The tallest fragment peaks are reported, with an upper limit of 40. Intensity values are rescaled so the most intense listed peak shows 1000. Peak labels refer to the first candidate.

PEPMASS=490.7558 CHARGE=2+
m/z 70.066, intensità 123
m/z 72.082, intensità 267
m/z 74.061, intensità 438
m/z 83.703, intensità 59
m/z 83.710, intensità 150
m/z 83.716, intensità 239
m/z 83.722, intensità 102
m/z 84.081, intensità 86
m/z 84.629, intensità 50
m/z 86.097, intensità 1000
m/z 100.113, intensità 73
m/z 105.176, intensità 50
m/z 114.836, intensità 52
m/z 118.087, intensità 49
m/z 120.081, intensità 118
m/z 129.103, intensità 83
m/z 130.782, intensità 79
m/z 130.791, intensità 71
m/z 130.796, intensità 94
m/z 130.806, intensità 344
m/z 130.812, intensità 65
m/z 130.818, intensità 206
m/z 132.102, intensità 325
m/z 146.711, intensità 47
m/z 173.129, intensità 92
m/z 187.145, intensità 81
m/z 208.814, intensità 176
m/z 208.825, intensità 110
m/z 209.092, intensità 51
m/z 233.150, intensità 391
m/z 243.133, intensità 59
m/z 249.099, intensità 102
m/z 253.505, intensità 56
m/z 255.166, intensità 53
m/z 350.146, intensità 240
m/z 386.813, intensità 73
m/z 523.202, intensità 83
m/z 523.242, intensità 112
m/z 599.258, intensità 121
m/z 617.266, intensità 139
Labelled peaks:
* 132.102 = y1
* 233.150 = y2
* 249.099 = b2
* 350.146 = b3
* 617.266 = b6-H2O
* 70.066 = Imm-P
* 74.061 = Imm-T
* 86.097 = Imm-L/I
First choice: (pyro)-QHTPTSITL (confidence 95%)
Calculated mass: 979.4975 Da
Precursor error: -0.4 ppm
Intensity explained: 45%
Cleavages seen: 4 of 8
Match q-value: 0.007

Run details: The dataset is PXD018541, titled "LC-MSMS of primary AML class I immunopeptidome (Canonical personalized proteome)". Taxonomy: Homo sapiens. The peptides under study were measured in the absence of a protease digestion step. These spectra were measured on Q Exactive HF.